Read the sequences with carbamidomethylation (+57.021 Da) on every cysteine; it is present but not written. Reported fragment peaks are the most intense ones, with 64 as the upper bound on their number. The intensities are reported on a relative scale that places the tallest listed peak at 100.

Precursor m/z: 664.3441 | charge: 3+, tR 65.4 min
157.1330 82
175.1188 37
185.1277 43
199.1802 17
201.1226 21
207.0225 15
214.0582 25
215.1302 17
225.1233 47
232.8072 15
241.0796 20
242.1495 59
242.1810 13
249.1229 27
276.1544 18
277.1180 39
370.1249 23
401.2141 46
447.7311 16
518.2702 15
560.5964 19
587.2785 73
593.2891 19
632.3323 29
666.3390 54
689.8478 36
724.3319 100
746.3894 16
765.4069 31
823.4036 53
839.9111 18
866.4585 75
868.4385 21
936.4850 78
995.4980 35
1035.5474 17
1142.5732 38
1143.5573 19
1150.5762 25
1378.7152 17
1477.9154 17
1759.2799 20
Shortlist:
#1 IQEELDLDVLVHGEPER	very high, 99%
Bonds covered: 12 of 16
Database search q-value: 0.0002
Protein match: 5-methyltetrahydropteroyltriglutamate--homocysteine S-methyltransferase (ASPBRDRAFT_31046, A0A1L9UI03)
Precursor neutral mass: 1990.010 Da
Order not shown by the fragments: I1-Q2, G13-E14, P15-E16
Fragment assignments: 175.1188 y1; 401.2141 y3; 587.2785 y5; 724.3319 y6; 823.4036 y7; 936.4850 y8; 1035.5474 y9; 518.2702 y9++; 1150.5762 y10; 632.3323 y11++; 1378.7152 y12; 689.8478 y12++; 746.3894 y13++; 242.1495 b2; 225.1233 b2-NH3
Probable co-eluting peptide: AIFETVGSFVEK/2 at m/z 663.85, with 185.1277 b2; 276.1544 y2; 666.3390 y6; 765.4069 y7; 866.4585 y8; 995.4980 y9; 1142.5732 y10

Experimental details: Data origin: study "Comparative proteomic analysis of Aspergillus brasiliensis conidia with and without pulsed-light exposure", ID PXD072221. The analysed material came from Aspergillus brasiliensis CBS 101740. Experimental condition: strain: CBS 101740; material: conidia; treatment: untreated control; dose: 0 J/cm2. The proteins were cleaved with trypsin. Mass spectrometer: Q Exactive HF.